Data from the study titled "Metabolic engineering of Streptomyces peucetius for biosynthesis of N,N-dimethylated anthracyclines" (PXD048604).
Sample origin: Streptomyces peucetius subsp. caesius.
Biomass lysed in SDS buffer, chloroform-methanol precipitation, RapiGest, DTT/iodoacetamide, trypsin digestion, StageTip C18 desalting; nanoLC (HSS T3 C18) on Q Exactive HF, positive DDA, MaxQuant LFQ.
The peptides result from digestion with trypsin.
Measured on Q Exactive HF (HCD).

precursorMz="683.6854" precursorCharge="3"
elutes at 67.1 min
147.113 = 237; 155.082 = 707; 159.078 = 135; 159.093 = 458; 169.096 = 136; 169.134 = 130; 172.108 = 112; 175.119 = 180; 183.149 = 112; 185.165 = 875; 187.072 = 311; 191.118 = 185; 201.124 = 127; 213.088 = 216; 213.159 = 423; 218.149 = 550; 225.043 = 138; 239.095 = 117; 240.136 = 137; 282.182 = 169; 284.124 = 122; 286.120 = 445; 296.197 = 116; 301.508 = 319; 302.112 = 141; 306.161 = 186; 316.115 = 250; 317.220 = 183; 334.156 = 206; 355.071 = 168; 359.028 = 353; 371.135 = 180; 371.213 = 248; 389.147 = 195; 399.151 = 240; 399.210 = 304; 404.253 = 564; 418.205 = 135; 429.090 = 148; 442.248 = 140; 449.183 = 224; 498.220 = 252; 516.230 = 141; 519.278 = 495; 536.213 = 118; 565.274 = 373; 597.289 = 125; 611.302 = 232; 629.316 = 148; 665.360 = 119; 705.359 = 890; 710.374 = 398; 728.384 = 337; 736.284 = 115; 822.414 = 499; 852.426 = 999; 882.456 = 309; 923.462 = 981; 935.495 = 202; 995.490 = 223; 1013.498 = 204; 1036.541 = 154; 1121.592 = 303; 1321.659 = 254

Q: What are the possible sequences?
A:
* LVGEETVPGMLAFWDSVAK (confidence 0.99)

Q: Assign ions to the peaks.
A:
y1	147.113
int(PG)	155.082
int(GE-CO)	159.078
W immonium	159.093
a2	185.165
int(GE)	187.072
y2-NH3	201.124
b2	213.159
y2	218.149
int(PGM)	286.120
int(WD)	302.112
int(FW-CO)	306.161
int(GEE)	316.115
y3	317.220
int(FW)	334.156
int(WDS-H2O)	371.135
int(WDS)	389.147
y4	404.253
y7-NH3++	418.205
int(FWD)	449.183
y5	519.278
int(FWDS)	536.213
b6-H2O	611.302
b6	629.316
y6	705.359
b7-H2O	710.374
b7	728.384
y7	852.426
b9	882.456
y8	923.462
b10-H2O	995.490
b10	1013.498
y9	1036.541
y12	1321.659

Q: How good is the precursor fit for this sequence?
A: Calculated m/z 683.6836 implies an error of +2.7 ppm.

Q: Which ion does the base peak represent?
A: m/z 852.426 is assigned as y7, that is, the last 7 residues (FWDSVAK), charge 1+.

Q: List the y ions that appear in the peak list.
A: y1, y2, y3, y4, y5, y6, y7, y8, y9 and y12.

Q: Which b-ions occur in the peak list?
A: b2, b6, b7, b9 and b10.